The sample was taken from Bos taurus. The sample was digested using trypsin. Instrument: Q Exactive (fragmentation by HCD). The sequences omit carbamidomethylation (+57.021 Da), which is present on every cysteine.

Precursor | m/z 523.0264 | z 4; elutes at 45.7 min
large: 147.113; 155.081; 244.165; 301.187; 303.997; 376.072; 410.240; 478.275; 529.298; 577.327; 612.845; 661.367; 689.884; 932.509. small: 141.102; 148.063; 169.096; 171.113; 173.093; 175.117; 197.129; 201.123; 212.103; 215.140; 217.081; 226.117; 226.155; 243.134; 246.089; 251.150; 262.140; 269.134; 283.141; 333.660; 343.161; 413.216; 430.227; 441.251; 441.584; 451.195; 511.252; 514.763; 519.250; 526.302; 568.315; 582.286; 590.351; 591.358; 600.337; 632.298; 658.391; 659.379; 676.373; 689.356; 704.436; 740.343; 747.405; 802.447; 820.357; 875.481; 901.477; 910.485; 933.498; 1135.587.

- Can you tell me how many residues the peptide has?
  It has 20 residues.

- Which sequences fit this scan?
  IEGPNAEGPAPSQHLLPHPK, confident, 99%

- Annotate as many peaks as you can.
  577.327: y10^2
244.165: y2
689.884: y13^2
147.113: y1
661.367: y12^2
612.845: y11^2
478.275: y4
704.436: y6
215.140: a2
511.252: b5
582.286: b6
591.358: y5
226.117: int GPA
676.373: int PSQHLL
441.584: y12^3 M+1
226.155: y2-18
568.315: y10-18^2
441.251: y12^3
243.134: b2
283.141: int PNA

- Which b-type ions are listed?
  b2, b5 and b6.

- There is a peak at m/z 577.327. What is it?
  For m/z 577.327, the assignment is y10^2: the last 10 residues (PSQHLLPHPK), charge 2+.